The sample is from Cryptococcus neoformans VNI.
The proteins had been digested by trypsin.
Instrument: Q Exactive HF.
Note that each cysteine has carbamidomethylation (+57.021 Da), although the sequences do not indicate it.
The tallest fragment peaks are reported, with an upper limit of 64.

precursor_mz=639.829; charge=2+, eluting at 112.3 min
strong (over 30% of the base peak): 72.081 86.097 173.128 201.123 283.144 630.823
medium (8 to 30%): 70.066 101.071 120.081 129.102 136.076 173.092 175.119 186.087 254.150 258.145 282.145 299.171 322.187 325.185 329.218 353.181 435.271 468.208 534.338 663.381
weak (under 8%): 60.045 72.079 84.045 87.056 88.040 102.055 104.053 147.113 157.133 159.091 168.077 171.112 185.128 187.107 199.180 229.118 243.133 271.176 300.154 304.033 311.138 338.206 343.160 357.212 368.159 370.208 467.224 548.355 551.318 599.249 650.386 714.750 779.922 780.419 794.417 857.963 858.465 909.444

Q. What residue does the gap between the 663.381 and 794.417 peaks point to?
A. Gap: 131.036 | Match: methionine (M) | Residue mass: 131.040

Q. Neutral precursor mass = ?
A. 1277.643 Da; that is (m/z − 1.00728) times 2.

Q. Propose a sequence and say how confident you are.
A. QGLADMEVLFR
Estimated confidence: 0.99
Other candidates: none close

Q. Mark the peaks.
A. 72.08 Imm-V; 84.05 Imm-E-H2O; 86.10 Imm-L/I; 88.04 Imm-D; 101.07 a1; 102.06 Imm-E; 104.05 Imm-M; 120.08 Imm-F; 157.13 internal LA-CO; 168.08 b2-H2O; 171.11 internal GL; 175.12 y1; 185.13 internal LA; 186.09 b2; 201.12 internal EV-CO; 229.12 internal EV; 271.18 a3; 282.15 b3-NH3; 299.17 b3; 300.15 internal LAD; 322.19 y2; 353.18 b4-NH3; 370.21 b4; 435.27 y3; 467.22 b5-H2O; 468.21 b5-NH3; 534.34 y4; 599.25 b6-NH3; 630.82 parent-H2O++; 663.38 y5; 794.42 y6; 909.44 y7

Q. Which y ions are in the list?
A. y1, y2, y3, y4, y5, y6 and y7.

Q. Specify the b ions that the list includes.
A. b2, b3 and b4.